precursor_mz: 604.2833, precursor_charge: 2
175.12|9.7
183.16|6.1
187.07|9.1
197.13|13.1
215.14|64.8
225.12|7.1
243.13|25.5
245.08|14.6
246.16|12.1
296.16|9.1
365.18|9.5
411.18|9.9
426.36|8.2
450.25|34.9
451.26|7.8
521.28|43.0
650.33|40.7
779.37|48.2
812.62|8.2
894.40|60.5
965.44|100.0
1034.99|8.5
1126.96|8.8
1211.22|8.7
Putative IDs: {"ELADEQ(+0.98)AGFAR": "99%"}
Modified residues: deamidation on Q6; Chemical formula: C51H78N14O20; Calculated monoisotopic mass: 1206.5517 Da; Precursor mass error: +0.3 ppm; From protein: Galactose-1-phosphate uridylyltransferase (galT, A0A0D8FXY7); Species: Ferrimicrobium acidiphilum; Observed mass: 1206.552 Da; Stretches of unproven order: E1-L2, G8-F9
Peaks accounted for: 175.12 y1; 246.16 y2; 450.25 y4; 521.28 y5; 650.33 y6; 779.37 y7; 894.40 y8; 965.44 y9; 243.13 b2; 225.12 b2-H2O; 296.16 b3-H2O; 411.18 b4-H2O; 215.14 a2; 187.07 AD internal; 245.08 DE internal

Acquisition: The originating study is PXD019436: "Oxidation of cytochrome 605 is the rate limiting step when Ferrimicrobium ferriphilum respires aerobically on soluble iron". Species sampled: Ferrimicrobium acidiphilum DSM 19497. The sample: strain: DSM 19497; material: cells. Digested with trypsin. The spectra come from Orbitrap Fusion, and fragmentation was by HCD.